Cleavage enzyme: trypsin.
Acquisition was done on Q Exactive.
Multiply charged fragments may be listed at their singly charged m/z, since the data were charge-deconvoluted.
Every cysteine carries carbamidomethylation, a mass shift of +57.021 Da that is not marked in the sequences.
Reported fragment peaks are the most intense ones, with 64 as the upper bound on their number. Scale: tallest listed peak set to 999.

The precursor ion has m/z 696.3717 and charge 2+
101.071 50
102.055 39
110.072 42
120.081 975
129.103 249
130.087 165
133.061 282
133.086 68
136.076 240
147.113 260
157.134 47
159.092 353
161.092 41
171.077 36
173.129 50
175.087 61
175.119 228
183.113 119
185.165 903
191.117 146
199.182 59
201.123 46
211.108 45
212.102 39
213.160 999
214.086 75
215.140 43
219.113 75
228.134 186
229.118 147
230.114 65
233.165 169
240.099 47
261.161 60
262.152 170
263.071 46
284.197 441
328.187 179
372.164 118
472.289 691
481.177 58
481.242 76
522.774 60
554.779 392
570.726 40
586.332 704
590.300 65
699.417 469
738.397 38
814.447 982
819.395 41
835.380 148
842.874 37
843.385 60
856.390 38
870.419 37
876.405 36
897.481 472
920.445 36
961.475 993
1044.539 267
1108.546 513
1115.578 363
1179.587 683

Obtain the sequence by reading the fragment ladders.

At charge 2+, a precursor m/z of 696.3717 gives a neutral mass of 1390.729 Da.

The y series is read from the C-terminus and starts from water plus a proton (19.018):
y1 175.119: +156.101 = R
y2 262.152: +87.033 = S
y4 472.289: +210.137 = possibly L/I + P (order not shown)
y5 586.332: +114.043 = N
y6 699.417: +113.085 = L/I
y7 814.447: +115.030 = D
y8 961.475: +147.028 = M(+15.99)
y9 1108.546: +147.071 = F
y10 1179.587: +71.041 = A
Delta (MH+ - last y): 212.15 = possibly L/I + V (order not shown)

b series, read from the N-terminus, starting from a proton (1.007):
b2 213.160: +212.153 = possibly L/I + V (order not shown)
b3 284.197: +71.037 = A

The steps fix {212.153}AFM(ox)DLN{210.137}SR, where a mass stands for residues that they leave open. Each L may be isoleucine.

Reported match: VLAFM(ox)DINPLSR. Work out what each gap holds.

Gap 212.153 -> VL (212.152)
Gap 210.137 -> PL (210.137)
The peptide's calculated mass is 1390.728 Da.

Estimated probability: 99%
Annotation: 120.081: Imm-F, 173.129: int. LS-CO, 175.119: y(1), 183.113: int. LS-H2O, 185.165: a(2), 191.117: int. AF-CO, 201.123: int. LS, 212.102: int. NP, 213.160: b(2), 219.113: int. AF, 228.134: int. IN, 229.118: int. DI, 262.152: y(2), 263.071: int. M(ox)D, 284.197: b(3), 472.289: y(4), 481.177: int. AFM(ox)D, 481.242: y(8)(2+), 554.779: y(9)(2+), 586.332: y(5), 590.300: y(10)(2+), 699.417: y(6), 814.447: y(7), 897.481: y(8)-CH4SO, 961.475: y(8), 1108.546: y(9), 1179.587: y(10)